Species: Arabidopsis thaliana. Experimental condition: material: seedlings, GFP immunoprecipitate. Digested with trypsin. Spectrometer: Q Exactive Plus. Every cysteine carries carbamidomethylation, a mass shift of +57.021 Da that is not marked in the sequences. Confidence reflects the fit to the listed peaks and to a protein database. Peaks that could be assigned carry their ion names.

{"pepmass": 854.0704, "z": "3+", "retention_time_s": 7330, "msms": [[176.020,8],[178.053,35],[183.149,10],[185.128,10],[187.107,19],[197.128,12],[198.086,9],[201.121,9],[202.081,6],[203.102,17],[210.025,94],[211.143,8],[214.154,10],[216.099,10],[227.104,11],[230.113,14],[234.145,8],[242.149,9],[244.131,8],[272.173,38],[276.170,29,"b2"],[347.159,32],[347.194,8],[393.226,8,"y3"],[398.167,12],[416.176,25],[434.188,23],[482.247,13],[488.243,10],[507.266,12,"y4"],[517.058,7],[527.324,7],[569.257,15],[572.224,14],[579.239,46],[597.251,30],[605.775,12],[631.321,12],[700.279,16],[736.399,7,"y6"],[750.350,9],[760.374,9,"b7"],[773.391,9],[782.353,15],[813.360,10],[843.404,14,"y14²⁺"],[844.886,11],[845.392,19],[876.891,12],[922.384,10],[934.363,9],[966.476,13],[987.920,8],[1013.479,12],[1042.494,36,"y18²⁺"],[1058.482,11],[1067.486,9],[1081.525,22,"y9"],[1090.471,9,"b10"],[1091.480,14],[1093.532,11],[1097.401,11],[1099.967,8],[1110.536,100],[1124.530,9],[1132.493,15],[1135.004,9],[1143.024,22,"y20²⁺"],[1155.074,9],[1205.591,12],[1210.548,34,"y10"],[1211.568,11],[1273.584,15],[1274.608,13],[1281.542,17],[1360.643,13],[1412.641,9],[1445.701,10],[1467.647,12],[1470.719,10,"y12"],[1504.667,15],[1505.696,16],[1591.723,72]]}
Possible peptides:
#1 FKSNPEGDSQFLEDETTKNFAR: high
PTMs: none | Chemical formula: C111H166N30O40 | Monoisotopic mass: 2559.1878 Da | Intensity explained: 15% | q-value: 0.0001 | Precursor neutral mass: 2559.189 Da | Residues whose order the peaks leave open: F1-K2, S3-N4, P5-G7, S9-Q10, F11-L12, D14-T16, T17-K18, F20-R22